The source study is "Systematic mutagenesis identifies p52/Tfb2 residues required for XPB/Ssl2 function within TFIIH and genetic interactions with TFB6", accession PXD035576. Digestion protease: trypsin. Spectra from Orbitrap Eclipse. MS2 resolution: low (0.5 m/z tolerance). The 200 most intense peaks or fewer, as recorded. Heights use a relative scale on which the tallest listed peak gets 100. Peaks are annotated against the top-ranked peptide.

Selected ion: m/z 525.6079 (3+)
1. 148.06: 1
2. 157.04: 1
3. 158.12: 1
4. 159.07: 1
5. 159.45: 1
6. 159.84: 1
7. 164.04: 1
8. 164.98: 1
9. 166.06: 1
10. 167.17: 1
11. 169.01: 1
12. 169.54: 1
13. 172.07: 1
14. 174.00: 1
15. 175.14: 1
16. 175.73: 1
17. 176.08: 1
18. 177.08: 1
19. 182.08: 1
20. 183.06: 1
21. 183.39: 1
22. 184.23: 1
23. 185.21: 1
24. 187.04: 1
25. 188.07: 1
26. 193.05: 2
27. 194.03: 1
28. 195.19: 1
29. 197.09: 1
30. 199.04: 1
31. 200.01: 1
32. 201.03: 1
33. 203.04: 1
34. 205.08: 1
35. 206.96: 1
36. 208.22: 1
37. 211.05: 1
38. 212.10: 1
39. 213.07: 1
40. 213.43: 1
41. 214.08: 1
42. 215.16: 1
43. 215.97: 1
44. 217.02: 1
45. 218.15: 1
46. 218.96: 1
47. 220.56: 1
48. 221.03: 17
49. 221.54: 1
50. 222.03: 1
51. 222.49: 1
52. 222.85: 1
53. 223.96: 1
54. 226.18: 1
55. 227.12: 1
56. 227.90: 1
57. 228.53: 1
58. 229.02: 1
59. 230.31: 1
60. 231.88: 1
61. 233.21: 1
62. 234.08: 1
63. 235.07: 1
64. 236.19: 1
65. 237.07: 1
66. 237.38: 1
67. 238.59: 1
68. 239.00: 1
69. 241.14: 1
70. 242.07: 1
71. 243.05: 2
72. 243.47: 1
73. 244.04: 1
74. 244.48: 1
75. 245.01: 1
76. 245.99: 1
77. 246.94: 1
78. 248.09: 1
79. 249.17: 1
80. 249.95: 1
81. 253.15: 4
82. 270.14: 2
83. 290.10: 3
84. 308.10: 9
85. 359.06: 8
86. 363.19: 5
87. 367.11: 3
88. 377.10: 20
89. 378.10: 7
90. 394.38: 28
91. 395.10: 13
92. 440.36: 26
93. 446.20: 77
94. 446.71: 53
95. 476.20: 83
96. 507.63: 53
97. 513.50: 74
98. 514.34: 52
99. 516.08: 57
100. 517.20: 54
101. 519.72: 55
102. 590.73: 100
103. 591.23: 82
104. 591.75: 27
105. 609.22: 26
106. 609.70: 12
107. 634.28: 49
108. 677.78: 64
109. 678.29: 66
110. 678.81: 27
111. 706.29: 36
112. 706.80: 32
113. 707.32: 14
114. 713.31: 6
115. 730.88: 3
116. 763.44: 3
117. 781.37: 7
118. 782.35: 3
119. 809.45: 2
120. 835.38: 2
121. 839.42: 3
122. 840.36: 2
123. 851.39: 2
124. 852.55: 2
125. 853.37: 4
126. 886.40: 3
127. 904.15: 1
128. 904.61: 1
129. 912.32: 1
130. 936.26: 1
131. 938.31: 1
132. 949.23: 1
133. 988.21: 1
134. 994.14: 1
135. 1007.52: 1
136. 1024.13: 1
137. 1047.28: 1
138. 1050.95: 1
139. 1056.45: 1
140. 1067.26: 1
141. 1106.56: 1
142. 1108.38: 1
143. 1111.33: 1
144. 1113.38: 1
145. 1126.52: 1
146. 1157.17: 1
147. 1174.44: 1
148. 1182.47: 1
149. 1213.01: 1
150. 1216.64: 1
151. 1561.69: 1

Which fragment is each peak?
y(3) +PSR at 359.06 | y(6)^2 +LRP at 363.19 | y(7) +N at 839.42 | y(10)^2 +PMI at 590.73 | y(10)^3 at 394.38 | y(11)^2 +S at 634.28 | y(12)^2 +S at 678.29 | y(13)^2 +G at 706.29 | b(2) +YG at 221.03 | b(3) +S at 308.10 | b(4) +S at 395.10 | b(11)^2 at 609.22 | b(3)-H2O at 290.10 | b(4)-H2O at 377.10 | a(2) at 193.05 | a(4) at 367.11 | parent-H2O^3 at 519.72 | b(4)-H2O 13C at 378.10 | y(7) 13C at 840.36

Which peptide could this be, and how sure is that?
YGSSPMINLRPPSR
P(correct): 99%
Other possibilities: none close